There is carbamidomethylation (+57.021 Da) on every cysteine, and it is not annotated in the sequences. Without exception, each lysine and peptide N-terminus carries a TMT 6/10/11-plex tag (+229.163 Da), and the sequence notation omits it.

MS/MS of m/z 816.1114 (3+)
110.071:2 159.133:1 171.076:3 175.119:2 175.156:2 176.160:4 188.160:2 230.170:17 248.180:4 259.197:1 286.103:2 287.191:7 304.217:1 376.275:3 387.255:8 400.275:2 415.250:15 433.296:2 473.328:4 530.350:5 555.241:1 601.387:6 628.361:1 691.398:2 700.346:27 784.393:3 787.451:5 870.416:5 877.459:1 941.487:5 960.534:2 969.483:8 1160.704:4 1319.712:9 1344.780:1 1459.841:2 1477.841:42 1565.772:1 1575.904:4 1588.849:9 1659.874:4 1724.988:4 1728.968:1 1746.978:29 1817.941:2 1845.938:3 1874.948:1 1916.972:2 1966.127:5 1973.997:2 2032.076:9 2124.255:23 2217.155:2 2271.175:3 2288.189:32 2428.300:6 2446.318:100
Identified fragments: none
ID: no peptide assigned

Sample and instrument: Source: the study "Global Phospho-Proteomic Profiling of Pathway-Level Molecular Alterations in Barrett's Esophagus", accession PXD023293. The sample is from Homo sapiens. Experimental condition: material: esophageal biopsy; multiplexed: Barrett's esophagus, paired adjacent normal and non-Barrett's control biopsies. Enzyme used for proteolysis: trypsin. The spectra were recorded on Q Exactive HF-X. The peak lists were processed by MaxQuant, which moves fragments of known charge to their 1+ m/z.